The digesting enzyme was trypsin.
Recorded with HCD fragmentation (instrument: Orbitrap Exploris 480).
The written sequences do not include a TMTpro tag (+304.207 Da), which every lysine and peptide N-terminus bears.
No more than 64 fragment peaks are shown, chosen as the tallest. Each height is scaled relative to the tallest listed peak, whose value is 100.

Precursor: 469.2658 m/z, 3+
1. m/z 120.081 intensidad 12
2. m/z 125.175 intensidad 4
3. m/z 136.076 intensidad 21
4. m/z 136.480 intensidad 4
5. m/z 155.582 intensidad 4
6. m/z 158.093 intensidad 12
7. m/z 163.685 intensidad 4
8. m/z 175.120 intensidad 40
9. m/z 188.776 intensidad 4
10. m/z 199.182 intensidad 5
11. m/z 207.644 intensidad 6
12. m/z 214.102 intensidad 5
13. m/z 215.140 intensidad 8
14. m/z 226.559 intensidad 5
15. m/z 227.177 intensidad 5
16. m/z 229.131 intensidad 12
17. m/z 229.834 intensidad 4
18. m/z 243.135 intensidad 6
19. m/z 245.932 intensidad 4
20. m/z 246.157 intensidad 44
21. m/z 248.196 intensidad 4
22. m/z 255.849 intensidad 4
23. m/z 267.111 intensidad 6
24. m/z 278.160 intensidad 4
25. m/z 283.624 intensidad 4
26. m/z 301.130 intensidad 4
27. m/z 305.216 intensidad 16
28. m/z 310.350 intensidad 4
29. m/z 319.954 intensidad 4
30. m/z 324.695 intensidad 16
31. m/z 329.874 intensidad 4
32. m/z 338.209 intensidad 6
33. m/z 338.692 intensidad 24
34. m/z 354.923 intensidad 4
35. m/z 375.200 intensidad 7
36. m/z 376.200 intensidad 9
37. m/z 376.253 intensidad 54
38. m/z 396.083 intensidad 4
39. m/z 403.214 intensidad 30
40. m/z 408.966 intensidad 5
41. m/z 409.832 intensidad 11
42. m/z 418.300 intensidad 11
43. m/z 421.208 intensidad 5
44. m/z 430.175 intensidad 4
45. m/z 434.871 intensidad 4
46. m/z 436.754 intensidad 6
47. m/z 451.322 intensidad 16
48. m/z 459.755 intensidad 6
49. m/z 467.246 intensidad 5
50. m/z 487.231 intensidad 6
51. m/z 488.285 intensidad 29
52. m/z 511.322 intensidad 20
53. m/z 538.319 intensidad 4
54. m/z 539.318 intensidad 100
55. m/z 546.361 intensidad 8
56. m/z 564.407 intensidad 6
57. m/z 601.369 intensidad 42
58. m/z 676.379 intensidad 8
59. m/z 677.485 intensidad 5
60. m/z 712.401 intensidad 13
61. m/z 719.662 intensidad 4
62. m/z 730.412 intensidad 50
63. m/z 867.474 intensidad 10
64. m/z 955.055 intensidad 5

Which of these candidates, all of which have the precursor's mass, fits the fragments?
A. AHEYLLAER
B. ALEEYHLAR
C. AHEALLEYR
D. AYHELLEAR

D, sequence AYHELLEAR. b and y ion matches: 7 for A, 3 for B, 2 for C and 13 for D.

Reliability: near certain, 99%
Ion assignments:
539.318 b2
376.253 b1
730.412 y6
246.157 y2
601.369 y5
175.120 y1
403.214 b4++
488.285 y4
338.692 b3++
136.076 imm. Y
511.322 a2
305.216 intact tag
712.401 y6-H2O
158.093 y1-NH3
229.131 y2-NH3
867.474 y7
215.140 EL-CO internal
676.379 b3
375.200 y3
459.755 b5++
243.135 EL internal
267.111 HE internal
199.182 LL-CO internal
227.177 LL internal
430.175 YHE internal
301.130 YH internal